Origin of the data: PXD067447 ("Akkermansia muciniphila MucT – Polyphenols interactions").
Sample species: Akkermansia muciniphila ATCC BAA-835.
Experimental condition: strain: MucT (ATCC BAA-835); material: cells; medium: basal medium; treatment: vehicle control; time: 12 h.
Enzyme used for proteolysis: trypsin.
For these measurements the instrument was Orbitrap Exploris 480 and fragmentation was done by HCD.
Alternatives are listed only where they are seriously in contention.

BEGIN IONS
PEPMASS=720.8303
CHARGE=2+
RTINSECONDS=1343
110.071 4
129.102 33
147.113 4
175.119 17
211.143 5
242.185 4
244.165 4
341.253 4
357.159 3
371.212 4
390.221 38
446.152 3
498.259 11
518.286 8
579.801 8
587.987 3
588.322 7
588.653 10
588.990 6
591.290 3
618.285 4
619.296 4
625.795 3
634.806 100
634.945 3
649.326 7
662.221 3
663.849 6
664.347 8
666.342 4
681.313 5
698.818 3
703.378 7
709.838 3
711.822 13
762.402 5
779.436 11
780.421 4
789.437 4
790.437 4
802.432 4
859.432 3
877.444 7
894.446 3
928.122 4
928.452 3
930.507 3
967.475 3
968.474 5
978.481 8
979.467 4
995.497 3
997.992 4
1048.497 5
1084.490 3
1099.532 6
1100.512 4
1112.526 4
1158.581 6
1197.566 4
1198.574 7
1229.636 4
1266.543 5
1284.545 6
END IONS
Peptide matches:
1. GDSGETDLMFGRR (confidence 0.99)
Theoretical neutral mass: 1439.6463 Da
Mass error: -0.2 ppm
Intensity explained: 52%
Protein match: Corrinoid adenosyltransferase (Amuc_0913, B2UQL0)
Location: 8-20
Species: Akkermansia muciniphila
Stretches of unproven order: G1-D2, G4-E5, T6-D7, M9-R12
Assigned peaks: 175.119 -> y1, 371.212 -> y3-NH3, 390.221 -> y6^2, 446.152 -> b5, 498.259 -> y8^2, 518.286 -> y4-NH3, 591.290 -> y10^2, 625.795 -> y11-H2O^2, 634.806 -> y11^2, 649.326 -> y5-NH3, 662.221 -> b7, 666.342 -> y5, 711.822 -> p-H2O^2, 762.402 -> y6-NH3, 779.436 -> y6, 877.444 -> y7-NH3, 978.481 -> y8-NH3, 995.497 -> y8, 1266.543 -> b12